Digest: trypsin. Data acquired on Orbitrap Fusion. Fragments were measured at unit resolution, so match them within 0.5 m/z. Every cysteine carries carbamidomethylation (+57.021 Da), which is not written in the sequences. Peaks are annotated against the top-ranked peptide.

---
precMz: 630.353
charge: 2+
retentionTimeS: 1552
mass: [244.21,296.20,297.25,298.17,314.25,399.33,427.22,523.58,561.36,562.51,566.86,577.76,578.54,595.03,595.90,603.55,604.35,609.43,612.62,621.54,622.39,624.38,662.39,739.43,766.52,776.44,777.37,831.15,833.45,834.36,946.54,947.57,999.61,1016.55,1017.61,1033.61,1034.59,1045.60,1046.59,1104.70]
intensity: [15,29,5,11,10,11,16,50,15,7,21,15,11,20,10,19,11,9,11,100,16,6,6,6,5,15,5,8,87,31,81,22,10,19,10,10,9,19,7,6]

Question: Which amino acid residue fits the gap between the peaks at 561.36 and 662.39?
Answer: They sit 101.03 apart, and that matches threonine (T) (residue mass 101.05).

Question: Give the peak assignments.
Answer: precursor-H2O^2+ 621.54, y8 833.45, y9 946.54, y10^2+ 523.58, y8 isotope 834.36, b3-H2O 296.20, y9 isotope 947.57, b10 1016.55, y10 1045.60, b4 427.22, y2 244.21, y5 561.36, y7 776.44, a4 399.33, b10-NH3 999.61, b3 314.25, b10 isotope 1017.61, y10 isotope 1046.59, y5 isotope 562.51, b8-NH3 739.43, y6 662.39, y7 isotope 777.37

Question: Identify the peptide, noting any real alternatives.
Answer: LTVLGNTGPYPK 0.99

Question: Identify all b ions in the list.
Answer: b3, b4 and b10.

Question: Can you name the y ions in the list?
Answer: y2, y5, y6, y7, y8, y9 and y10.